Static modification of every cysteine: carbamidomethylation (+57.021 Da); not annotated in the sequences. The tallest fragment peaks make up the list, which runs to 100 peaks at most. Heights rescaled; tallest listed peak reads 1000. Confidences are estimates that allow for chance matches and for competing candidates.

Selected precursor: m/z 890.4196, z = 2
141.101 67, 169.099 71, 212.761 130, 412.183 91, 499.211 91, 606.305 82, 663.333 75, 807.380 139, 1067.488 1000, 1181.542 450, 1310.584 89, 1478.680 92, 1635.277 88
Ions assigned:
606.305 y5
663.333 y6 +G
807.380 y8 +GS
1067.488 y10 +PY
1181.542 y11 +N
1310.584 y12 +E
1478.680 y14 +PA
141.101 int PA-CO
169.099 int PA
412.183 int PAEN
Sequence: LTSPAENPYGSGPYGNR
Estimated confidence: good, 90%
Could also be: none
Modified residues: none | Formula: C77H114N22O27 | Mass error: +1.3 ppm | Precursor neutral mass: 1778.825 Da | Order taken from the database: L1-S3, P4-A5, P8-Y9, G10-S11, P13-R17

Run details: Derived from Microbacterium sp. Experimental condition: strain: Viu2A. The peptides result from digestion with trypsin. The instrument used was Q Exactive HF.